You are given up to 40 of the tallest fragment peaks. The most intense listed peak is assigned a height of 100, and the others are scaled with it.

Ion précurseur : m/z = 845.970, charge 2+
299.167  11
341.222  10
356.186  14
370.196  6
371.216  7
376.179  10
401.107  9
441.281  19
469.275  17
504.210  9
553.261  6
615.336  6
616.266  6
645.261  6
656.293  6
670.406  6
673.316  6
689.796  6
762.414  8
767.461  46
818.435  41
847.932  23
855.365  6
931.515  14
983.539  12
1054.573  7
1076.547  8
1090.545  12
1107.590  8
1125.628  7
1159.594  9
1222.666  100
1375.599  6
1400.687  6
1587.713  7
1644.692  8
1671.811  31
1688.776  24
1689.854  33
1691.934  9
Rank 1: LQGAVPAASEPPVLDVK (fairly high)
Modifications: none
Calculated mass: 1689.9301 Da
Bond coverage: 7 of 16
Protein match: Cytochrome b-c1 complex subunit Rieske, mitochondrial (Uqcrfs1, Q9CR68)
Position in protein: 30-46
Precursor neutral mass: 1689.925 Da
Labelled peaks: [(670.41, "y(6)"), (767.46, "y(7)"), (983.54, "y(9)"), (1054.57, "y(10)"), (1125.63, "y(11)"), (1222.67, "y(12)"), (299.17, "b(3)"), (469.28, "b(5)"), (1107.59, "y(11)-H2O"), (441.28, "a(5)"), (553.26, "PAASEP internal")]

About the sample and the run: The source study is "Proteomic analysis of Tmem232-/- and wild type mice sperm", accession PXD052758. organism=Mus musculus. The sample: material: sperm from caudal epididymis; time: 8 weeks old; multiplexed genotypes: Tmem232 knockout and wild type. Proteins were proteolysed with trypsin. Mass spectrometer: timsTOF Pro. The peak lists were processed by MaxQuant, which moves fragments of known charge to their 1+ m/z.